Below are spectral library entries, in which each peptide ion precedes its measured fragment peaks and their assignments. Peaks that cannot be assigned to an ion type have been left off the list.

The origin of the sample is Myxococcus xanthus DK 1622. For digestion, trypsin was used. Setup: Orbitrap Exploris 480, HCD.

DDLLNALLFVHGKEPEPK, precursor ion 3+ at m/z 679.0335
[
m=299.172 i=174 [internal LNA]
m=316.151 i=158 [a3]
m=344.145 i=704 [b3]
m=412.258 i=99 [internal LLNA]
m=457.230 i=79 [b4]
m=461.244 i=100 [y8(2+)]
m=470.261 i=197 [y4]
m=584.312 i=111 [y10(2+)]
m=640.854 i=190 [y11(2+)]
m=697.397 i=261 [y12(2+)]
m=732.913 i=351 [y13(2+)]
m=781.423 i=113 [y14-17(2+)]
m=784.418 i=214 [y7]
m=789.936 i=999 [y14(2+)]
m=837.964 i=82 [y15-17(2+)]
m=846.478 i=569 [y15(2+)]
m=903.027 i=90 [y16(2+)]
m=921.477 i=323 [y8]
m=1020.544 i=111 [y9]
m=1167.609 i=192 [y10]
m=1280.693 i=92 [y11]
]
Posterior probability: 99%

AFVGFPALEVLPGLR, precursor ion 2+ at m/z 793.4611
[
m=282.181 i=33 [internal PAL]
m=304.166 i=56 [internal FVG]
m=347.208 i=56 [a4]
m=375.203 i=159 [b4]
m=442.278 i=166 [y4]
m=494.275 i=149 [a5]
m=510.290 i=36 [internal PALEV]
m=522.273 i=50 [b5]
m=532.826 i=175 [y10(2+)]
m=555.369 i=50 [y5]
m=606.366 i=32 [y11(2+)]
m=654.433 i=78 [y6]
m=783.480 i=107 [y7]
m=785.435 i=32 [b8-18]
m=896.550 i=60 [y8]
m=967.591 i=57 [y9]
m=1064.646 i=999 [y10]
m=1211.737 i=45 [y11]
m=1268.732 i=176 [y12]
m=1367.795 i=32 [y13]
m=1368.799 i=43 [y13 iso1]
]
Posterior probability: 99%

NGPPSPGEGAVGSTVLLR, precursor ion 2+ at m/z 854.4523
[
m=252.099 i=79 [b3-17]
m=264.135 i=45 [internal PPS-18]
m=269.125 i=173 [b3]
m=282.145 i=81 [internal PPS]
m=288.203 i=55 [y2]
m=349.151 i=47 [b4-17]
m=366.179 i=36 [b4]
m=435.199 i=65 [b5-18]
m=436.184 i=44 [b5-17]
m=453.210 i=71 [b5]
m=628.355 i=152 [y13(2+)]
m=720.400 i=33 [y15(2+)]
m=745.458 i=104 [y7]
m=759.915 i=31 [y16-18(2+)]
m=768.923 i=999 [y16(2+)]
m=797.433 i=126 [y17(2+)]
m=845.943 i=65 [prec-17(2+)]
m=972.586 i=115 [y10]
m=1158.654 i=50 [y12]
m=1255.702 i=539 [y13]
m=1342.733 i=83 [y14]
m=1439.788 i=219 [y15]
]
Posterior probability: 99%